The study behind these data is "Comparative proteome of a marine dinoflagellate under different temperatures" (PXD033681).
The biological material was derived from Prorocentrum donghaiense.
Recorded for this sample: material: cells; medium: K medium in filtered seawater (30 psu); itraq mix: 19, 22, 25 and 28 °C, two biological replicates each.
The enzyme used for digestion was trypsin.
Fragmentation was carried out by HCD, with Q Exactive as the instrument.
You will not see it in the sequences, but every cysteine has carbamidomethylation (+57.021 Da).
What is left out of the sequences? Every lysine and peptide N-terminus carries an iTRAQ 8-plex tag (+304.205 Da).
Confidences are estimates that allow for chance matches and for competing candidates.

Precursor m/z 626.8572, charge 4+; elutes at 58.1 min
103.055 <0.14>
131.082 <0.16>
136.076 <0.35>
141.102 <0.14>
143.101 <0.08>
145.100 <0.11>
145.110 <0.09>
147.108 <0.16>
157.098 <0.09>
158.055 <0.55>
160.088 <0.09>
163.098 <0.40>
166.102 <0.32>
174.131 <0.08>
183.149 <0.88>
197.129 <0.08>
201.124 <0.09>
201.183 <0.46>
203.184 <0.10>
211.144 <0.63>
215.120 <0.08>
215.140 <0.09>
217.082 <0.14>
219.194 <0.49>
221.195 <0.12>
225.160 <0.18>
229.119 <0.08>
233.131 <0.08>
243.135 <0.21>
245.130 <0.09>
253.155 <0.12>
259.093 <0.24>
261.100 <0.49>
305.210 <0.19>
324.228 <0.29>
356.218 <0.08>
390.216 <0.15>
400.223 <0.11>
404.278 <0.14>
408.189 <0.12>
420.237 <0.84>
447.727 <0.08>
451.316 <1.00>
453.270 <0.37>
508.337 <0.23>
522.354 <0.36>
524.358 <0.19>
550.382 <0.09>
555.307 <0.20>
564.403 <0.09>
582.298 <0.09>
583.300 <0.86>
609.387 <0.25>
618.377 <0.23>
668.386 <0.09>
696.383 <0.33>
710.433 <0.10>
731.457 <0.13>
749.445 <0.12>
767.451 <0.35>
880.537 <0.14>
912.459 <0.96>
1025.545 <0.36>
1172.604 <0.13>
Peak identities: 451.316 y1+, 522.354 y2+, 609.387 y3+, 710.433 y4+, 767.451 y5+, 880.537 y6+, 618.377 y9++, 420.237 b1+, 583.300 b2+, 696.383 b3+, 912.459 b5+, 1025.545 b6+, 1172.604 b7+, 749.445 y5-H2O+, 555.307 a2+, 668.386 a3+, 183.149 int. PI-CO, 197.129 int. LT-H2O, 201.124 int. DL-CO, 211.144 int. PI, 215.140 int. LT, 217.082 int. TD, 229.119 int. DL, 243.135 int. LE, 245.130 int. FP, 324.228 int. PIL, 356.218 int. ILE, 453.270 int. PILE, 136.076 Imm-Y, 305.210 tag ion
Putative peptide: DYLTDLFPILELGTSAK
How sure: 95%
Molecular formula: C102[13C]14H186N24[15N]2O34 | Monoisotopic mass: 2503.4035 Da | Intensity explained: 62% | Observed mass: 2503.400 Da | Order taken from the database: T4-D5, I9-E11